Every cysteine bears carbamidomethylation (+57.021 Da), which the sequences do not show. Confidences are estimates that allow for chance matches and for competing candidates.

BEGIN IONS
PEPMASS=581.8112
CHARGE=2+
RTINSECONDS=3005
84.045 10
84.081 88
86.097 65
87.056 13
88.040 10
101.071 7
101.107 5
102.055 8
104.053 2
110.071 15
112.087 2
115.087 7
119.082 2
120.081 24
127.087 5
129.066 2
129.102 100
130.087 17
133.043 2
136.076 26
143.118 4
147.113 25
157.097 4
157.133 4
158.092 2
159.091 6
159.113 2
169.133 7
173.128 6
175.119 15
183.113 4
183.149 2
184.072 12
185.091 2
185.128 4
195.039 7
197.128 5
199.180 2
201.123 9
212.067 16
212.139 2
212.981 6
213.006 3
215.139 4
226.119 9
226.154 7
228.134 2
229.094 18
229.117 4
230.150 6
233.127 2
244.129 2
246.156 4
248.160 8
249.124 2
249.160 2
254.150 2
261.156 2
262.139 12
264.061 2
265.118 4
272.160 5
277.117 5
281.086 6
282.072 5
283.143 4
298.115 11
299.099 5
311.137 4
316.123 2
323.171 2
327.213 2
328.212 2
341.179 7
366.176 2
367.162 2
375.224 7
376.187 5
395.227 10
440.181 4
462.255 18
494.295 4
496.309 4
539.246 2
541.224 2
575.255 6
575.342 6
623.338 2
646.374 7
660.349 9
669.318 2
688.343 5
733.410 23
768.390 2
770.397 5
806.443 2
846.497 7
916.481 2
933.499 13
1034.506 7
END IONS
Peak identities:
ion	m/z
y1 +K	147.11
y2 +T	248.16
y3 +F	395.23
y4 +V	494.30
y5 +E	623.34
y6 +F	770.40
y8 +TY	1034.51
b2 +KT	230.15
b5 +YFE	669.32
b6 +V	768.39
y1-H2O	129.10
y1-NH3	130.09
b2-H2O	212.14
b3-NH3	376.19
a1	101.11
immonium E-H2O	84.05
immonium K-NH3	84.08
immonium E	102.06
immonium F	120.08
immonium Y	136.08
Peptide: KTYFEVFTK
Est. probability: 99%
Next best: none in contention
Elemental formula: C57H83N11O15
Precursor error: +0.7 ppm
Share of listed intensity explained: 41%
Bond coverage: 8 of 8
Protein match: Uncharacterized protein (DPMN_118122, A0A9D4JN80)
Protein positions: 174-182
Measured neutral mass: 1161.608 Da
Order not fixed by the main ion series: none
Another precursor seems to contribute: NNSLSALSLDK (2+, m/z 581.31): b2 229.09, y2 262.14, b3 316.12, y3 375.22, y4 462.26, y6 646.37, y7 733.41

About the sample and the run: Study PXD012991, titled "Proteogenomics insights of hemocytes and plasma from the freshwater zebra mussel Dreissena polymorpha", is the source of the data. The sample was obtained from Dreissena polymorpha. Peptides were produced with trypsin as the protease. Acquired on Q Exactive.